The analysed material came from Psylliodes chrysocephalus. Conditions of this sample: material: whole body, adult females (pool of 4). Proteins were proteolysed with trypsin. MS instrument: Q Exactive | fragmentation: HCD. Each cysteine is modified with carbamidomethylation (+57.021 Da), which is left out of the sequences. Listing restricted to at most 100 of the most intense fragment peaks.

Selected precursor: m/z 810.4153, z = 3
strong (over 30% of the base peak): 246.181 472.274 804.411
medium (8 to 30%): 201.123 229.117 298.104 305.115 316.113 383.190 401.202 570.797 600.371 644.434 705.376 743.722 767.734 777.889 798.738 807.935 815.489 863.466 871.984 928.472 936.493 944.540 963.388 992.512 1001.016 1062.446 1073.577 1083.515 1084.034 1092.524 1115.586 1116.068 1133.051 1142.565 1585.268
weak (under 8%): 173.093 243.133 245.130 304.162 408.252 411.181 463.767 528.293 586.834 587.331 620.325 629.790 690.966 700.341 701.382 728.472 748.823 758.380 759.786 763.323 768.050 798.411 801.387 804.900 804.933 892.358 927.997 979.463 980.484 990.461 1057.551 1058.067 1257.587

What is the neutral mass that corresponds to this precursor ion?
2428.224 Da; that is (m/z − 1.00728) times 3.

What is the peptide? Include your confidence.
EADIEEKVDVEVEESKKPEVK
Confidence: confident
Next best: none found

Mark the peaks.
804.411 → prec-H2O 3+
246.181 → y2
472.274 → y4
1001.016 → y17 2+
863.466 → y15-NH3 2+
316.113 → b3
298.104 → b3-H2O
807.935 → y14 2+
936.493 → y16 2+
815.489 → y7
705.376 → y18 3+
201.123 → internal DI-CO
743.722 → y19 3+
1092.524 → b19 2+
600.371 → y5
871.984 → y15 2+
1073.577 → y9
229.117 → internal DI
1133.051 → b20-H2O 2+
992.512 → y17-NH3 2+
1083.515 → b19-H2O 2+
1084.034 → b19-NH3 2+
944.540 → y8
728.472 → y6
408.252 → y7 2+
173.093 → a2
1057.551 → y18 2+
1257.587 → b11
927.997 → y16-NH3 2+
587.331 → y10 2+ 13C
463.767 → y8-H2O 2+
528.293 → y9-H2O 2+
411.181 → b4-H2O
586.834 → y10 2+
243.133 → internal IE